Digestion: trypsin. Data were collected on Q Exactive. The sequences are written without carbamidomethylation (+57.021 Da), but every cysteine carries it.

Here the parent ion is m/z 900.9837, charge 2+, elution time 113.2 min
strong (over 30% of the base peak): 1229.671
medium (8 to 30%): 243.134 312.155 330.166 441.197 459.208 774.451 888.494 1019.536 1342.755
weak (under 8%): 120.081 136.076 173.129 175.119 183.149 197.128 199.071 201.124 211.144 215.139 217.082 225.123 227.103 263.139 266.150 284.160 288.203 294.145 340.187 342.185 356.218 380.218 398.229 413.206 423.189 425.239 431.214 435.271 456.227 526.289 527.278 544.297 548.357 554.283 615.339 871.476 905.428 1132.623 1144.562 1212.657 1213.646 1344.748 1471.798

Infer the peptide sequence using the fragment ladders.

Taking the precursor at m/z 900.9837 with its charge of 2+, we get a neutral mass of 1799.953 Da.

From a start of water plus a proton (19.018), the y ions read from the C-terminal end:
y1 175.119: +156.101 = R
y2 288.203: +113.084 = L/I
y3 435.271: +147.068 = F
y4 548.357: +113.086 = L/I
y6 774.451: +226.094 = maybe E + P; order not shown
y7 888.494: +114.043 = N
y8 1019.536: +131.042 = M
y9 1132.623: +113.087 = L/I
y10 1229.671: +97.048 = P
y11 1342.755: +113.084 = L/I
y12 1471.798: +129.043 = E
Last y -> MH+ (whole peptide): 329.16 = a gap, left open

We read the b series from the N-terminus, starting from a proton (1.007):
b2 217.082: +216.075 = maybe D + T, or E + S; order not shown
b3 330.166: +113.084 = L/I
b4 459.208: +129.042 = E

Sequence with mass gaps: [216.075]LELPLMN[226.094]LFLR. I and L are not distinguished.

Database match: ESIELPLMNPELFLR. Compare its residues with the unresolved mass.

216.075 = ES (calculated 216.075)
226.094 = PE (calculated 226.095)
The peptide's calculated mass is 1799.949 Da.

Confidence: almost certain, 99%
Matched peaks: 1229.67 y10, 312.16 b3-H2O, 243.13 IE internal, 774.45 y6, 459.21 b4, 330.17 b3, 888.49 y7, 1019.54 y8, 1342.76 y11, 441.20 b4-H2O, 217.08 b2, 1471.80 y12, 199.07 b2-H2O, 1132.62 y9, 183.15 LP-CO internal, 211.14 LP internal, 615.34 y10++, 175.12 y1, 201.12 SI internal, 548.36 y4, 173.13 SI-CO internal, 456.23 PLMN internal, 431.21 a4, 215.14 IE-CO internal, 225.12 IE-H2O internal, 356.22 IEL internal, 435.27 y3, 288.20 y2, 120.08 imm F, 227.10 PE internal, 554.28 b5-H2O, 340.19 ELP internal, 342.19 PLM internal